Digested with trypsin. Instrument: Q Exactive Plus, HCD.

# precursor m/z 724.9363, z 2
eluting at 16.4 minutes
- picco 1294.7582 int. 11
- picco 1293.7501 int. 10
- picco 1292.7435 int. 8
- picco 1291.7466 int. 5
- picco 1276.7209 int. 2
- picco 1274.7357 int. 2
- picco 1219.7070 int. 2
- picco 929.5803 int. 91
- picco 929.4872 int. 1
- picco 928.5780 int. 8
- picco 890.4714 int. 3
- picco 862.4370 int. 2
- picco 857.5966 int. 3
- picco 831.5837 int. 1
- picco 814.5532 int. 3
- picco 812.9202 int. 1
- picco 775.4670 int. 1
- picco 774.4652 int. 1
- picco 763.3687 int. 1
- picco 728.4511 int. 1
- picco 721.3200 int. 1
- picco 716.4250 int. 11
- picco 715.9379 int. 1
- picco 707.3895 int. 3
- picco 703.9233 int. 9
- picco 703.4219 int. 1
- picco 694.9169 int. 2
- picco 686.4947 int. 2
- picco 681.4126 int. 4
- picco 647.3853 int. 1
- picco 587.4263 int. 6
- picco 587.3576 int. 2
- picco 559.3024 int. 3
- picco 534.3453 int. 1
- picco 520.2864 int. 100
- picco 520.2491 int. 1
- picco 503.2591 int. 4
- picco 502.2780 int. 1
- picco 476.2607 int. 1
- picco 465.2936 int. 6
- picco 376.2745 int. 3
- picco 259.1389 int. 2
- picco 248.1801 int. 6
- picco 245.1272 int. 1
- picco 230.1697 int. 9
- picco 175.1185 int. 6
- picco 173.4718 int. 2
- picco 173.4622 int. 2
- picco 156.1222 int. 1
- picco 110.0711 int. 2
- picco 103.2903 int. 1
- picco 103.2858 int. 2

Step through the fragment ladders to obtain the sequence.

Charge 2+ and m/z 724.9363 put the neutral mass of the precursor at 1447.858 Da.

y series, reading in from the C-terminus, initial value water plus a proton (19.018):
y1 175.1185: +156.1007 = R
y 520.2864: +345.1679 = residues not identified by this step
y 763.3687: +243.0823 = a gap that fits D + Q, or E + N, or G + W (order open)
y 862.4370: +99.0683 = V
From the last y ion to the whole peptide (MH+): 586.43 = K(+229.16) with the terminal +229.16

Take a proton (1.007) as the start and read the b series from the N-terminus:
b1 587.4263: +586.4190 = K(+229.16) with the terminal +229.16
b2 686.4947: +99.0684 = V
b3 814.5532: +128.0585 = Q
b4 929.5803: +115.0271 = D

From these steps alone: (tmt)-K(tmt)VQD<gap 345.1679>R.

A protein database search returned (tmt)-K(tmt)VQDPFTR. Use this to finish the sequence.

Gap 345.1679 -> PFT (345.169)
The peptide's calculated mass is 1447.855 Da.

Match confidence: 99%
Peak annotations:
175.1185  y1
230.1697  intact tag
245.1272  internal-PF
259.1389  y2-NH3
465.2936  b4^2+
502.2780  y4-H2O
503.2591  y4-NH3
520.2864  y4
587.3576  b6^2+
587.4263  b1
686.4947  b2
716.4250  p-NH3^2+
763.3687  y6
814.5532  b3
862.4370  y7
929.5803  b4